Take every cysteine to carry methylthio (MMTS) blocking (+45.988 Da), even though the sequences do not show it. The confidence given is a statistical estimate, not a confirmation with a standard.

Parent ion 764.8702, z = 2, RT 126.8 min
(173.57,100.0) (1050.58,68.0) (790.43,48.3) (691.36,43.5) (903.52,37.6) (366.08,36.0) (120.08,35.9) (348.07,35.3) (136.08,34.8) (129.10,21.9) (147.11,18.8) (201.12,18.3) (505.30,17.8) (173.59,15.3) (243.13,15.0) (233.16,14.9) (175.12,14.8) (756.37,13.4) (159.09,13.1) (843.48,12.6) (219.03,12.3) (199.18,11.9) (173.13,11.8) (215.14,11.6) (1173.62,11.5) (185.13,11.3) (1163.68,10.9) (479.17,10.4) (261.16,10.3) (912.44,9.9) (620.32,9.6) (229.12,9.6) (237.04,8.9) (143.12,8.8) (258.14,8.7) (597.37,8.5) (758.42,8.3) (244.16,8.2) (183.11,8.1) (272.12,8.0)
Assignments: 147.11 -> y1; 505.30 -> y4; 620.32 -> y5; 691.36 -> y6; 790.43 -> y7; 903.52 -> y8; 1050.58 -> y9; 237.04 -> b2; 366.08 -> b3; 479.17 -> b4; 129.10 -> y1-H2O; 258.14 -> y2-H2O; 219.03 -> b2-H2O; 348.07 -> b3-H2O; 756.37 -> p-NH3++; 215.14 -> internal EI-CO; 233.16 -> internal IF-CO; 243.13 -> internal EI; 261.16 -> internal IF; 120.08 -> F immonium
Possible sequences:
1. CSEIFLVADKTEK | confident
Modified residues: only the fixed ones
Calculated mass: 1527.7313 Da
Precursor error: -3.6 ppm
Explained intensity: 59%
Backbone bonds with an ion: 9 of 12
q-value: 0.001
Cleavage: one end was not made by the enzyme
Order not shown by the fragments: C1-S2, K10-E12

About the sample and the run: Source species: Mus musculus. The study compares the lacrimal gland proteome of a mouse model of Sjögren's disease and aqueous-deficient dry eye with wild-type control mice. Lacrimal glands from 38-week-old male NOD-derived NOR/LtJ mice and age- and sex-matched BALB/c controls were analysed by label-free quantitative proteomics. Digestion protease: trypsin. Peptides were fragmented with HCD and the spectra were recorded on Orbitrap Fusion ETD.